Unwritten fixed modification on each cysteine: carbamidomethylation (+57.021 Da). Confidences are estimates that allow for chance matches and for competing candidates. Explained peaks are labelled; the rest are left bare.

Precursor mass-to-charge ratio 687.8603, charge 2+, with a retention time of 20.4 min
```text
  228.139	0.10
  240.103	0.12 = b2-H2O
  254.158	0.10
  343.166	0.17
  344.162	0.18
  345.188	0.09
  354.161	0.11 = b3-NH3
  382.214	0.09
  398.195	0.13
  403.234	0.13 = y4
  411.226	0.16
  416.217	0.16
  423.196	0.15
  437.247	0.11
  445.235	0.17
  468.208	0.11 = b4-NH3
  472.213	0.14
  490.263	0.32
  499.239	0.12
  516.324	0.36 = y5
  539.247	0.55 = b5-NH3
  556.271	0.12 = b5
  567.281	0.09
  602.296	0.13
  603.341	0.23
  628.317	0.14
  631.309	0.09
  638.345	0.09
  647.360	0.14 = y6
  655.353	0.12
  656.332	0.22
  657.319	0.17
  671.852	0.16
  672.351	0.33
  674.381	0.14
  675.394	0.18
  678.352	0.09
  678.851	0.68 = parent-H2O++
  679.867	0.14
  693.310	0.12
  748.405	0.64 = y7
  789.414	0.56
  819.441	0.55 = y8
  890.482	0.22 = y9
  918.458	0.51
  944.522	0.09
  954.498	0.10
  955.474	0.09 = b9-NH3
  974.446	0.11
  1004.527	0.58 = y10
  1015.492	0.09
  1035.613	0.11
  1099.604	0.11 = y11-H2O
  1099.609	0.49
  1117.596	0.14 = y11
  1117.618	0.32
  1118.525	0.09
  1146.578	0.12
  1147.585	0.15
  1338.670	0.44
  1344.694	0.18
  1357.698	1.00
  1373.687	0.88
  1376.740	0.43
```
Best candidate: QELNAATMLGQAK
Confidence: confident
Elemental formula: C57H99N17O20S
Share of listed intensity explained: 31%

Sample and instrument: enzyme=trypsin. Run on timsTOF Pro.